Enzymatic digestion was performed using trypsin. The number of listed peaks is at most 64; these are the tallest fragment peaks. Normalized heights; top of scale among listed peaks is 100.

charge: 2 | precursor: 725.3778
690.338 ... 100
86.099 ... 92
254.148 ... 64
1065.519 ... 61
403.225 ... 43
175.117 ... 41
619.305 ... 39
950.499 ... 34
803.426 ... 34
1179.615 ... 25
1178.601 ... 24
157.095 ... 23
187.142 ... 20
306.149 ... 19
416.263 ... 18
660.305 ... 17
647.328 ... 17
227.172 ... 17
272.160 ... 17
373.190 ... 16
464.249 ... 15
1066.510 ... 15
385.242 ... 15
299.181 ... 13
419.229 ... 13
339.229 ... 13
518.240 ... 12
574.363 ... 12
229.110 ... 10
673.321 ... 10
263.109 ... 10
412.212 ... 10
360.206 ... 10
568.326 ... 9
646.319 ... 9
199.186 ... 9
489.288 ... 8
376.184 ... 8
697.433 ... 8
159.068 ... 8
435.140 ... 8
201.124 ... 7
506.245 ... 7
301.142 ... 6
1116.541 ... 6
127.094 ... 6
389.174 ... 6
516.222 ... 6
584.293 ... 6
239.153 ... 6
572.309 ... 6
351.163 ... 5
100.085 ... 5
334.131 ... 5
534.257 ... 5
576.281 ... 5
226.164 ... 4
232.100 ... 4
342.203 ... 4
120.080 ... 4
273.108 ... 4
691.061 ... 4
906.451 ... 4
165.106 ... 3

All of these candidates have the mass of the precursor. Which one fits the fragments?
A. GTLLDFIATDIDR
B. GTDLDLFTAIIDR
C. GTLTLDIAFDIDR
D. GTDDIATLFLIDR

A.

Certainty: 0.99
Fragment matches:
mz,ion
175.117,y1
403.225,y3
518.240,y4
619.305,y5
690.338,y6
803.426,y7
950.499,y8
1065.519,y9
1178.601,y10
272.160,b3
385.242,b4
647.328,b6
673.321,y6-NH3
254.148,b3-H2O
227.172,int LL
342.203,int LLD
376.184,int LDF
86.099,Imm-L/I
120.080,Imm-F
1066.510,y9 M+1
1179.615,y10 M+1